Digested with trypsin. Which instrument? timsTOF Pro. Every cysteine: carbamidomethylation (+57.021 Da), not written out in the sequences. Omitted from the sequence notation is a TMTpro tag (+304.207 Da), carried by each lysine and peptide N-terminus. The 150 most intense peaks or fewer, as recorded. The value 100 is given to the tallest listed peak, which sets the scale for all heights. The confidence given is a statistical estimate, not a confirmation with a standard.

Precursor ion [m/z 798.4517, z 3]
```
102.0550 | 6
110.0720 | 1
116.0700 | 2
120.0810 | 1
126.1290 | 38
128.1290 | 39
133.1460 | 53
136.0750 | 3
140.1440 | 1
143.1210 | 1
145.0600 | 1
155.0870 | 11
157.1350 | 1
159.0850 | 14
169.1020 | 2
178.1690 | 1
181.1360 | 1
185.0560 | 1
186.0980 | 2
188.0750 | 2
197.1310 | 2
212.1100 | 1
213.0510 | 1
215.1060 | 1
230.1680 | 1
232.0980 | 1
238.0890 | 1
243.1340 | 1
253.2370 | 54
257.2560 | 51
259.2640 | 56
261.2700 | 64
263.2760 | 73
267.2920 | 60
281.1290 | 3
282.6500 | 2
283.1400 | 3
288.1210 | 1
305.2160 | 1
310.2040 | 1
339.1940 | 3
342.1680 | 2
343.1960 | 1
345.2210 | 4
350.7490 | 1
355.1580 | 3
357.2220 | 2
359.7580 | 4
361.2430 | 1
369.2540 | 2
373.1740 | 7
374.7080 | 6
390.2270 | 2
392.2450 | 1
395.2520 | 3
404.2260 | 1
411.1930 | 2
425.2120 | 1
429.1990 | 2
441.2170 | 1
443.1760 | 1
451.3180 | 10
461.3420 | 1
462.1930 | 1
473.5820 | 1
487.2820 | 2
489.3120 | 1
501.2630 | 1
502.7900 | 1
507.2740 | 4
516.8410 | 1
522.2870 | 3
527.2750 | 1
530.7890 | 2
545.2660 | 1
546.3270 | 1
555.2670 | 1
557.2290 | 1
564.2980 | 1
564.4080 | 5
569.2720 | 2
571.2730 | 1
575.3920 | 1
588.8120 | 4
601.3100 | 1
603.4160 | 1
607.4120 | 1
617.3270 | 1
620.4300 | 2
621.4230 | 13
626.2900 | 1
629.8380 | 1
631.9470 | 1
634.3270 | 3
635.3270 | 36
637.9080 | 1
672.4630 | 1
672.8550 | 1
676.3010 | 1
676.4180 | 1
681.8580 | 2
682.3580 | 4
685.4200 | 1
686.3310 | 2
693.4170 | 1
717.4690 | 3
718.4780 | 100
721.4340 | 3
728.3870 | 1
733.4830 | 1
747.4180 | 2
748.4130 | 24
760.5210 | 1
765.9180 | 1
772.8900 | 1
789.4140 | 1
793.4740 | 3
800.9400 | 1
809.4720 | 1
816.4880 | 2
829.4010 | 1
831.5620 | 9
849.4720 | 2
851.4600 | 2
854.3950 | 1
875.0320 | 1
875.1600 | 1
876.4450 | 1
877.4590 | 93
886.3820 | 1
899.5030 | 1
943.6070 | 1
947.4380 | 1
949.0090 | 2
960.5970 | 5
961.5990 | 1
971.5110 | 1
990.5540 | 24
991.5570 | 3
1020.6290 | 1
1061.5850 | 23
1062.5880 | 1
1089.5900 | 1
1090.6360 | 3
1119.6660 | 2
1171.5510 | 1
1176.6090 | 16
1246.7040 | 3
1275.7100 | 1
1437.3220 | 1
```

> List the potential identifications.
SDGALELADVSAELPGLK
Match probability: 99%

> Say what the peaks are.
imm E (102.0550) | reporter (126.1290) | reporter (128.1290) | reporter (133.1460) | internal LE (243.1340) | internal SAE (288.1210) | whole tag (305.2160) | internal ADVS (373.1740) | b1 (392.2450) | internal ELAD (429.1990) | y1 (451.3180) | b2 (507.2740) | b3 (564.2980) | y2 (564.4080) | y3-H2O (603.4160) | b4-H2O (617.3270) | y3 (621.4230) | b4 (635.3270) | y4 (718.4780) | b5 (748.4130) | y5 (831.5620) | b6 (877.4590) | y6 (960.5970) | y6 13C (961.5990) | b7 (990.5540) | b7 13C (991.5570) | b8 (1061.5850) | b8 13C (1062.5880) | b9 (1176.6090)

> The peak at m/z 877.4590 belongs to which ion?
m/z 877.4590 is labelled b6, which refers to the first 6 residues (SDGALE), charge 1+.